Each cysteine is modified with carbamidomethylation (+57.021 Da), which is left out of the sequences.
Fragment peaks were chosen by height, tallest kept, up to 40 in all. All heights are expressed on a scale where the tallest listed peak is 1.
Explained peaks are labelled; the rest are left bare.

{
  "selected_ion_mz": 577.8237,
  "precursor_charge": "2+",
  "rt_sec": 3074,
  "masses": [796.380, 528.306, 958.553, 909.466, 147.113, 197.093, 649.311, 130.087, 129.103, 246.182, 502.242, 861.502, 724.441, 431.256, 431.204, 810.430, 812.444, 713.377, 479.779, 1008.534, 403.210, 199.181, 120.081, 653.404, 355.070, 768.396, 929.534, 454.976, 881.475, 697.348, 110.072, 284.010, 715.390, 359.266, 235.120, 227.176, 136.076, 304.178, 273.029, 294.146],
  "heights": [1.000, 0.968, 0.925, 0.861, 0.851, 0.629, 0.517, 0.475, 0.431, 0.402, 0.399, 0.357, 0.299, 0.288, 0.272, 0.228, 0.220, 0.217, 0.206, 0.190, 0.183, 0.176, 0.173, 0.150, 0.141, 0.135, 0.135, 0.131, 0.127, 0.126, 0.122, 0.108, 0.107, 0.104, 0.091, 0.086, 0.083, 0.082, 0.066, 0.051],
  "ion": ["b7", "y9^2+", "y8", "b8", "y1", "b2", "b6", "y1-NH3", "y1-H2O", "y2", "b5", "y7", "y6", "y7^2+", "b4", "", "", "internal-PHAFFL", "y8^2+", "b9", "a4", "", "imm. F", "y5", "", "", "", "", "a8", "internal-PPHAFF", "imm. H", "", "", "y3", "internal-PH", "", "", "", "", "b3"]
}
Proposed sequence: [+42.0106]-GPPHAFFLVK
Match confidence: 99%
Modified residues: acetylation on the N-terminus
Theoretical neutral mass: 1153.6284 Da
Matched intensity: 86%
From protein: Transcriptional enhancer factor TEF-4 (TEAD2, Q15562)
Protein positions: 292-301
Organism: Homo sapiens
Precursor neutral mass: 1153.633 Da
Stretches of unproven order: none

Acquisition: The sample material stems from Homo sapiens. Protease used: trypsin. Fragmentation used: HCD.